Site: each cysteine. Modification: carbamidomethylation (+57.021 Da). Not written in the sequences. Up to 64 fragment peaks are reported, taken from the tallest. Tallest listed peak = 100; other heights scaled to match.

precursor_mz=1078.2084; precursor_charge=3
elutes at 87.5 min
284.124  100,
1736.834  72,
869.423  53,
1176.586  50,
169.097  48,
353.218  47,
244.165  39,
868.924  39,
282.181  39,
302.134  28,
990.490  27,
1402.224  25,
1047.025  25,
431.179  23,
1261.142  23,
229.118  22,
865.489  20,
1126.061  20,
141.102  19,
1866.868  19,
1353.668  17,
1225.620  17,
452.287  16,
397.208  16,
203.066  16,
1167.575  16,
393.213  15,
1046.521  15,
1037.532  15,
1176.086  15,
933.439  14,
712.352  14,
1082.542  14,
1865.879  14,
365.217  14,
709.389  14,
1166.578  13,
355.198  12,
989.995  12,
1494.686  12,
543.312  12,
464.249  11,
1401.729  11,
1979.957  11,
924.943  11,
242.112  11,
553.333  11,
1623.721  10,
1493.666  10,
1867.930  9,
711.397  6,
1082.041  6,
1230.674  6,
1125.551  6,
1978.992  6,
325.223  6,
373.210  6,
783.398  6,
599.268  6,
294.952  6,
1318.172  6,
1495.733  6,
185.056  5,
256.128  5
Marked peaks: 244.17 y2 +PK, 373.21 y3 +E, 709.39 y7, 355.20 y7++, 865.49 y8 +R, 1037.53 y10 +GD, 1166.58 y11 +E, 1736.83 y15, 868.92 y15++, 1865.88 y16 +E, 933.44 y16++, 1978.99 y17 +L, 990.00 y17++, 1046.52 y18++ +L, 1082.04 y19++ +A, 1125.55 y20++ +S, 1176.09 y21++ +T, 1225.62 y22++ +V, 1261.14 y23++ +A, 1401.73 y26++ +PAI, 203.07 b2 +DS, 302.13 b3 +V, 431.18 b4 +E, 599.27 b6 +PA, 712.35 b7 +I, 783.40 b8 +A, 924.94 y16-NH3++, 1167.58 y21-NH3++, 185.06 b2-H2O, 284.12 b3-H2O, 141.10 int. PA-CO, 169.10 int. PA, 229.12 int. VE, 282.18 int. PAI, 353.22 int. PAIA, 397.21 int. VEPA, 452.29 int. PAIAV, 553.33 int. PAIAVT, 869.42 y15++ M+1, 990.49 y17++ M+1, 1047.03 y18++ M+1, 1082.54 y19++ M+1, 1402.22 y26++ M+1, 1866.87 y16 M+1
Call: DSVEPAIAVTSALLEPTWWEGDRPPAAEPK (secure, 99%)
Theoretical neutral mass: 3231.6088 Da; Cleavages seen: 19 of 29; Observed mass: 3231.603 Da; Order taken from the database: D1-S2, P5-A6, P16-W19, G21-D22, P24-A27, P29-K30

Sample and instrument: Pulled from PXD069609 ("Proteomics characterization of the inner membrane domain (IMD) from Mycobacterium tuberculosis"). Sample origin: Mycobacterium tuberculosis TBR27. Sample details: material: inner membrane domain fraction; medium: Middlebrook 7H9 with OADC. Enzymatic digestion was performed using trypsin. Data acquired on Q Exactive.